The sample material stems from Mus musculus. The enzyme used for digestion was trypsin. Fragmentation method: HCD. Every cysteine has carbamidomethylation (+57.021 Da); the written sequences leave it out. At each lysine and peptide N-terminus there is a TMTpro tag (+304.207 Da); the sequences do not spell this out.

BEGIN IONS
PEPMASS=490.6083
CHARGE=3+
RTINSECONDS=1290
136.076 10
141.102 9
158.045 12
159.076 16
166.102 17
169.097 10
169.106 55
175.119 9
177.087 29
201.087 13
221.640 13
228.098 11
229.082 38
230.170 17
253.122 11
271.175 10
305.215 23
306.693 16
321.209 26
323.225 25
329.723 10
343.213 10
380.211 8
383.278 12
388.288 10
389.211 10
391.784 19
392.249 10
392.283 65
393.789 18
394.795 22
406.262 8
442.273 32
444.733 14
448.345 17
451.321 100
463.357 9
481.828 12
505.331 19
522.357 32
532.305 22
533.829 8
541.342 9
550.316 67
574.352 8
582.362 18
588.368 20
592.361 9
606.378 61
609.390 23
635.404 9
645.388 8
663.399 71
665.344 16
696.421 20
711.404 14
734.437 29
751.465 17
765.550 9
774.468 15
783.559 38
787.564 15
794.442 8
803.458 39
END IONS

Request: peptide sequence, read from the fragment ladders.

In neutral form, the 3+ precursor at m/z 490.6083 has a mass of 1468.803 Da.

y series, read from the C-terminus, starting from water plus a proton (19.018):
y1 451.321: +432.303 = K(+304.21)
y2 582.362: +131.041 = M
y3 711.404: +129.042 = E
Remainder from the last y ion to MH+: 758.41 = a gap of unknown composition

The b-ion series, read from the N-terminus, with a start of 1.007 (one proton):
b1 442.273: +441.266 = H with the terminal +304.21
b2 541.342: +99.069 = V

Across the two ladders, b 541.342 to the complement of y 711.404: 218.07 = a gap that may be A + M(+15.99), or M + S (this step gives no order)

The steps fix HV{218.07}EMK, where a mass stands for residues that they leave open.

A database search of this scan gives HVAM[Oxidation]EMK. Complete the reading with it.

218.07: AM[Oxidation], 218.073 by calculation
The peptide's calculated mass is 1468.803 Da.

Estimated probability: 0.99
Ion assignments: 221.640: b1++, 271.175: b2++, 305.215: tag ion, 306.693: b3++, 380.211: b4++, 442.273: b1, 444.733: b5++, 451.321: y1, 541.342: b2, 582.362: y2, 711.404: y3, 794.442: y4-CH4SO